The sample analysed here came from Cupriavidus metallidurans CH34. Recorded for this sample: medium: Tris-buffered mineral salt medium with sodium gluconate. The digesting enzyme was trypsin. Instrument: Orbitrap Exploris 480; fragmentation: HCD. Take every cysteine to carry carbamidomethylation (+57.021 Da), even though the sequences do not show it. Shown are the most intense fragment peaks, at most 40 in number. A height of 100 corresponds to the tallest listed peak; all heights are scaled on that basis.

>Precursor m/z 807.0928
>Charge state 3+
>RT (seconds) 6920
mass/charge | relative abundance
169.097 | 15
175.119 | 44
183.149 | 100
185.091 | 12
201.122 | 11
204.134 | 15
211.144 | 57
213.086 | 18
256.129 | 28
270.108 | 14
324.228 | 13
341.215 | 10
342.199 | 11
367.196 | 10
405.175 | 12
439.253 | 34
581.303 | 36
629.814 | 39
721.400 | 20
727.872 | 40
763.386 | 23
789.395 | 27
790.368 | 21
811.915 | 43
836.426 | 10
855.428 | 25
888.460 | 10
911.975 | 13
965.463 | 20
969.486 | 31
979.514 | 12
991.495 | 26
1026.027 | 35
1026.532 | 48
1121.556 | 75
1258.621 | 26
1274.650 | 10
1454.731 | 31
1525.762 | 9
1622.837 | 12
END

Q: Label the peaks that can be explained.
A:
y1 +R: 175.119
y6: 721.400
y7 +D: 836.426
y8 +E: 965.463
y10 +GV: 1121.556
y11 +H: 1258.621
y11^2: 629.814
y13 +PV: 1454.731
y13^2: 727.872
y14 +A: 1525.762
y14^2: 763.386
y15 +P: 1622.837
y15^2: 811.915
y16^2 +S: 855.428
y17^2 +L: 911.975
y18^2 +D: 969.486
y19^2 +L: 1026.027
b3 +SAP: 256.129
int AP: 169.097
int PI-28: 183.149
int SP: 185.091
int LS: 201.122
int PI: 211.144
int PIL: 324.228
int ILD: 342.199
int PILD: 439.253
y19^2+i: 1026.532

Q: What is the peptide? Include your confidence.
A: SAPILDLSPAPVHGVEDFQVTAR
Estimated probability: 99%

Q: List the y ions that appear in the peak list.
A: y1, y6, y7, y8, y10, y11, y13, y14, y15, y16, y17, y18 and y19.